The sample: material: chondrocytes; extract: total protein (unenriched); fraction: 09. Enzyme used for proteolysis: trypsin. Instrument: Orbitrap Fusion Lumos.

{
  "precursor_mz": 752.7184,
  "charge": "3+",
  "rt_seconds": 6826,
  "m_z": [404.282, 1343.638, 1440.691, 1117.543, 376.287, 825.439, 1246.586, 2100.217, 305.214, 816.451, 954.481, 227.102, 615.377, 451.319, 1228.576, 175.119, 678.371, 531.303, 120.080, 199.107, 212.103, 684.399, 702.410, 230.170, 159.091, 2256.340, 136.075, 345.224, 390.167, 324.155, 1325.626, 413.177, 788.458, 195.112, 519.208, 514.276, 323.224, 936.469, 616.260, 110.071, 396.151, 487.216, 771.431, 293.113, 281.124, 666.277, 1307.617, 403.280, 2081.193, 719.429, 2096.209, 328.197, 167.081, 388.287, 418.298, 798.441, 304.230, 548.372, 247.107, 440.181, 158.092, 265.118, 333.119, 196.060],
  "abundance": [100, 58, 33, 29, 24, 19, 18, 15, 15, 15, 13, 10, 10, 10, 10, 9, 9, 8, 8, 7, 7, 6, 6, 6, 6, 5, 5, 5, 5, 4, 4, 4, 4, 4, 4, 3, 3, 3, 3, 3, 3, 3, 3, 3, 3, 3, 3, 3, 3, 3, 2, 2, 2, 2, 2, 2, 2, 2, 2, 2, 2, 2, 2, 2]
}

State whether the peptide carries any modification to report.
Yes, report a TMTpro tag on the N-terminus.

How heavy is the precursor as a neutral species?
2255.133 Da; that is (m/z − 1.00728) times 3.

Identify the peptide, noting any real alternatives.
#1 (+304.21)-VPNSNPPEYEFFWGLR (secure)

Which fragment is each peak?
404.282: b1; 1343.638: y10; 1440.691: y11; 1117.543: y8; 376.287: a1; 825.439: y6; 1246.586: y9; 305.214: whole tag; 816.451: b5; 954.481: y7; 227.102: internal PE; 615.377: b3; 1228.576: y9-18; 175.119: y1; 678.371: y5; 531.303: y4; 120.080: imm F; 199.107: internal PE-28; 212.103: internal PN; 684.399: b4-18; 702.410: b4; 159.091: imm W; 136.075: imm Y; 345.224: y3; 390.167: internal PEY; 324.155: internal PPE; 1325.626: y10-18; 413.177: internal PNSN; 788.458: a5; 195.112: internal PP; 519.208: internal PEYE; 514.276: y4-17; 936.469: y7-18; 616.260: internal PPEYE; 487.216: internal PPEY; 293.113: internal EY; 666.277: internal PEYEF; 328.197: y3-17; 798.441: b5-18; 440.181: internal YEF; 158.092: y1-17; 265.118: internal EY-28

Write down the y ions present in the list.
y1, y3, y4, y5, y6, y7, y8, y9, y10 and y11.